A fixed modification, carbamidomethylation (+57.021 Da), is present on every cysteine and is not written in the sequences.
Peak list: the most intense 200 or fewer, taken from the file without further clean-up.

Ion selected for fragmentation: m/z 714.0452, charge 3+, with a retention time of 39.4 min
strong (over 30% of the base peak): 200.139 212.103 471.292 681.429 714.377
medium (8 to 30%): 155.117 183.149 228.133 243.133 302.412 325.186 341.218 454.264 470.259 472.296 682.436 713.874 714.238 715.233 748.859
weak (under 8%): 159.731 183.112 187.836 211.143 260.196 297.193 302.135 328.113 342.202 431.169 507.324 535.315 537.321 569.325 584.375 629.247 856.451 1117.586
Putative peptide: NILEVMTAEEDTIPLPNIK
Conf.: fairly confident, 90%
Elemental formula: C94H158N22O32S
Mass error: +0.2 ppm
Cleavages seen: 8 of 18
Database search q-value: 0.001
Ions assigned:
260.196 y(2)
471.292 y(4)
584.375 y(5)
681.429 y(6)
228.133 b(2)
341.218 b(3)
470.259 b(4)
569.325 b(5)
454.264 y(4)-NH3
200.139 a(2)
183.149 IP-CO internal
211.143 IP internal
212.103 PN internal
243.133 LE internal
302.135 TAE internal
325.186 LPN internal
342.202 LEV internal
472.296 y(4) iso1
682.436 y(6) iso1

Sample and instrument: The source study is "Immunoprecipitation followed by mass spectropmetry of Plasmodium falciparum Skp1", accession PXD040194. Organism: Plasmodium falciparum 3D7. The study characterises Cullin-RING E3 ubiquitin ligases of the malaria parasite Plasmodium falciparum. Proteins were cut into peptides with trypsin. For these measurements the instrument was Q Exactive HF and fragmentation was done by HCD.